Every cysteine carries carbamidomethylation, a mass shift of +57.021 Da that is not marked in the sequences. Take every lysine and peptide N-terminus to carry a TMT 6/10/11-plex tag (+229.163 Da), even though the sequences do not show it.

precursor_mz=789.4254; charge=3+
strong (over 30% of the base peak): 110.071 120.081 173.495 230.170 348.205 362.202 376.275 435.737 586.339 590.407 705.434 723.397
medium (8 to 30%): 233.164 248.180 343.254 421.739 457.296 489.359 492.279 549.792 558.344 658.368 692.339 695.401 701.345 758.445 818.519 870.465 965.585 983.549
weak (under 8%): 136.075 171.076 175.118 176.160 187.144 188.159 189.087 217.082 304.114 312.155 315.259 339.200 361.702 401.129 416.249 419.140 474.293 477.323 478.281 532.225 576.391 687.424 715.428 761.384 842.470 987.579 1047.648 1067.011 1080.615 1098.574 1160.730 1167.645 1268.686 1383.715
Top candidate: LNEHFLN(+0.98)TSDFLDTIK (very strong, 99%)
PTMs: deamidation on N7
Chemical formula: C102[13C]8H170N22[15N]2O33
Calculated mass: 2365.2571 Da
Intensity explained: 79%
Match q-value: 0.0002
Neutral mass: 2365.254 Da
Order taken from the database: none
Peak labels: 376.275 (y1), 489.359 (y2), 590.407 (y3), 705.434 (y4), 818.519 (y5), 965.585 (y6), 1080.615 (y7), 1167.645 (y8), 1268.686 (y9), 1383.715 (y10), 343.254 (b1), 457.296 (b2), 586.339 (b3), 723.397 (b4), 362.202 (b4++), 870.465 (b5), 435.737 (b5++), 983.549 (b6), 492.279 (b6++), 1098.574 (b7), 549.792 (b7++), 701.345 (b10++), 687.424 (y4-H2O), 474.293 (y6-H2O++), 692.339 (b10-H2O++), 315.259 (a1), 558.344 (a3), 695.401 (a4), 842.470 (a5), 171.076 (internal-TS-H2O), 189.087 (internal-TS), 217.082 (internal-N(+0.98)T), 304.114 (internal-N(+0.98)TS), 419.140 (internal-N(+0.98)TSD), 110.071 (Imm-H), 120.081 (Imm-F), 230.170 (intact tag)

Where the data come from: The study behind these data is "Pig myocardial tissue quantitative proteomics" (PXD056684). organism=Sus scrofa domesticus. Conditions of this sample: strain: Large White; material: myocardial tissue. The proteins underwent trypsin digestion. How were the spectra acquired? On Orbitrap Fusion, using HCD.